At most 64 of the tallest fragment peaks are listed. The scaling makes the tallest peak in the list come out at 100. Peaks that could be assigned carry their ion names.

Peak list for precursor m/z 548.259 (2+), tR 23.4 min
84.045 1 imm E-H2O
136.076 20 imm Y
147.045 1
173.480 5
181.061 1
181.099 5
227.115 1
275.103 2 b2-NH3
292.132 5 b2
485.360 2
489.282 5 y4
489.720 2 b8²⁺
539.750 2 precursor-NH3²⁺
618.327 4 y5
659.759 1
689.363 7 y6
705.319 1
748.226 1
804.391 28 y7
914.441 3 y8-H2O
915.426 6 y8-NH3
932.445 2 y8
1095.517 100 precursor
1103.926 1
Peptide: YQDAESRQV (0.99)
Modified residues: none
Elemental formula: C45H70N14O18
Theoretical neutral mass: 1094.4993 Da
Intensity explained: 90%
Backbone bonds with an ion: 6 of 8
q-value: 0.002
Observed mass: 1094.503 Da
Order not shown by the fragments: S6-Q8

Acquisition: The biological source of the sample is Homo sapiens. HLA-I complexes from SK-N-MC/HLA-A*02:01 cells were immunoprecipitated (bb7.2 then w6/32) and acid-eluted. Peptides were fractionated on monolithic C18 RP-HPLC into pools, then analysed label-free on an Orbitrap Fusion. Recorded for this sample: run type: fraction series; strain: SK-N-MC expressing HLA-A*02:01; material: cells; health: Ewing sarcoma; treatment: untreated; extract: HLA class I peptides (bb7.2 immunoprecipitation); fraction: 8. Enzyme field: none; sample not digested. Recorded on Orbitrap Fusion.